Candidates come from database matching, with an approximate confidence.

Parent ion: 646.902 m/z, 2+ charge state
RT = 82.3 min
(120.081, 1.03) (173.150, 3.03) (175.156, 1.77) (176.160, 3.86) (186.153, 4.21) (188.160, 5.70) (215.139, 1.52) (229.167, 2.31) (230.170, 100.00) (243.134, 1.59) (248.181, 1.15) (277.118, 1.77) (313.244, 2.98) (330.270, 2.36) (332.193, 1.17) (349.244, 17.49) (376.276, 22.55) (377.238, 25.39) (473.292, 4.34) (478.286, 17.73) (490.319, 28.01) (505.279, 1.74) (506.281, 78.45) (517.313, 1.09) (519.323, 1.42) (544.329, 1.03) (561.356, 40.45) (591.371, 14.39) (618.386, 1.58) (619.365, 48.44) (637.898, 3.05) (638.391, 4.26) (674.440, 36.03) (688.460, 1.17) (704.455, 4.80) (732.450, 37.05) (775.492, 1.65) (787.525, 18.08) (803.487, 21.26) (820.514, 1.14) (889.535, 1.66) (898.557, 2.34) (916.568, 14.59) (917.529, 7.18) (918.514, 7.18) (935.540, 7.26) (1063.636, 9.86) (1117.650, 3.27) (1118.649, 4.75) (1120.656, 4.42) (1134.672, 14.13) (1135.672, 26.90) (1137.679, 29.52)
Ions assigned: 230.170: whole tag, 506.281: b2, 619.365: b3, 561.356: y3, 732.450: b4, 674.440: y4, 490.319: y2, 377.238: b1, 376.276: y1, 803.487: b5, 787.525: y5, 478.286: a2, 349.244: a1, 916.568: y6, 591.371: a3, 917.529: b6, 704.455: a4, 473.292: y2-NH3, 638.391: precursor-NH3++, 637.898: precursor-H2O++, 898.557: y6-H2O, 889.535: a6, 775.492: a5, 243.134: int(EI), 215.139: int(EI-CO), 120.081: immonium F, 544.329: y3-NH3
First choice: (tmt)-FEILANK(tmt)
Assignment confidence: 99%
Also possible: none in contention
Elemental formula: C55[13C]8H103N11[15N]2O15
Monoisotopic mass: 1291.7906 Da
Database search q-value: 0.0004
Protein match: AT14148p (Sccpdh1, Q9VN86)
Position in protein: 424-430
Species: Drosophila melanogaster
Observed mass: 1291.789 Da

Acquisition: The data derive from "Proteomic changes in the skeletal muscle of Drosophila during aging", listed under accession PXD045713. Sample source (organism): Drosophila melanogaster. Sample details: run type: fraction series; strain: w1118; material: thorax (skeletal muscle), male; mixed conditions: age 1 week and 8 weeks; fraction: 8. Protease used: trypsin. MS instrument: Orbitrap Fusion | fragmentation: HCD.